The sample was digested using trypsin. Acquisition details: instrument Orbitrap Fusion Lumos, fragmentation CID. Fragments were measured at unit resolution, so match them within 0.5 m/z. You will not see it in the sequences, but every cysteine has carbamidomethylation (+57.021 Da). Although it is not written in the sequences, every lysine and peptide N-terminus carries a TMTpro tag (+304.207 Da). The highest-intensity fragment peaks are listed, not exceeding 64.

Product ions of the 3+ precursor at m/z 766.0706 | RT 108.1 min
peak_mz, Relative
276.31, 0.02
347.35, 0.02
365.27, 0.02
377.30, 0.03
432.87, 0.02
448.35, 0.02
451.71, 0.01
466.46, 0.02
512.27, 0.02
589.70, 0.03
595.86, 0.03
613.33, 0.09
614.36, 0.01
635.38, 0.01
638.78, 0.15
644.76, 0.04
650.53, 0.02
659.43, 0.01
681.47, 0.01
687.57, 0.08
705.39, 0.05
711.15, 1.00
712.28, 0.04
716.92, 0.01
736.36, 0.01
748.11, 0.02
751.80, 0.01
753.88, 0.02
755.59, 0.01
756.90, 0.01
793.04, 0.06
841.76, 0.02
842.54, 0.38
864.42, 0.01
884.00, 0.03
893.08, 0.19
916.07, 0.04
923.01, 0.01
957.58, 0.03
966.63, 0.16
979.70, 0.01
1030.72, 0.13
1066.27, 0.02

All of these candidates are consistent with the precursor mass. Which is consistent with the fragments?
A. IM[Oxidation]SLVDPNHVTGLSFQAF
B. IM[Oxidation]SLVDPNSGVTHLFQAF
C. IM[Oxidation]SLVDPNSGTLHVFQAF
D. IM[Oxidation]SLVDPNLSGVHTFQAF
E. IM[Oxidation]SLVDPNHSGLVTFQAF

E fits best.

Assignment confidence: very high
Peak annotations:
365.27 → y3+
512.27 → y4+
613.33 → y5+
595.86 → b8++
793.04 → b12++
842.54 → b13++
893.08 → b14++
966.63 → b15++
1030.72 → b16++
884.00 → b14-H2O++
957.58 → b15-H2O++
614.36 → y5+ 13C